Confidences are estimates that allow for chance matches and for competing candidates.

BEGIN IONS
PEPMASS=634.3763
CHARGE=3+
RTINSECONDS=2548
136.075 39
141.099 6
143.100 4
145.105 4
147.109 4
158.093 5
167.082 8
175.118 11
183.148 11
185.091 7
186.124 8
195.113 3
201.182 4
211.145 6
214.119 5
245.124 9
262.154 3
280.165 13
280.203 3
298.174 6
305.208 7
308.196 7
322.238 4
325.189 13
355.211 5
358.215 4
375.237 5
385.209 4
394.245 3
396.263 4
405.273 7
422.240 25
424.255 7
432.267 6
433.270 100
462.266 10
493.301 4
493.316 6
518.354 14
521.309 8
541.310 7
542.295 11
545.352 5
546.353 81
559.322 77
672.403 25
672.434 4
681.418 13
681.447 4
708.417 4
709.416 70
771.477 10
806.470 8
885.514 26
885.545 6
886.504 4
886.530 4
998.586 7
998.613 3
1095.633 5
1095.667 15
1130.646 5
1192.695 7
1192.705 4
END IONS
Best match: (+304.21)-QIYPPINVLPSLSR [near certain, 99%]
Formula: C81[13C]7H145N22[15N]O23
Calculated mass: 1900.1089 Da
Precursor error: -1.0 ppm
Explained intensity: 87%
Bond coverage: 13 of 13
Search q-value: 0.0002
Annotation:
mz,ion
175.12,y1
262.15,y2
375.24,y3
462.27,y4
559.32,y5
280.17,y5^2
672.40,y6
771.48,y7
885.51,y8
998.59,y9
1095.67,y10
1192.71,y11
433.27,b1
546.35,b2
709.42,b3
806.47,b4
1130.65,b7
158.09,y1-NH3
245.12,y2-NH3
358.22,y3-NH3
541.31,y5-H2O
542.30,y5-NH3
886.50,b5-NH3
405.27,a1
518.35,a2
681.42,a3
167.08,internal PS-H2O
183.15,internal PI-CO
185.09,internal PS
186.12,internal NV-CO
195.11,internal PP
211.15,internal PI
214.12,internal NV
298.17,internal LPS
308.20,internal PPI
325.19,internal PIN
385.21,internal PSLS
422.24,internal PPIN
424.26,internal PINV
521.31,internal PPINV
136.08,immonium Y

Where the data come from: In terms of species, the sample is from Felis catus. Experimental condition: time: 7 days post-infection. Digestion enzyme: trypsin. MS/MS acquired on TripleTOF 5600.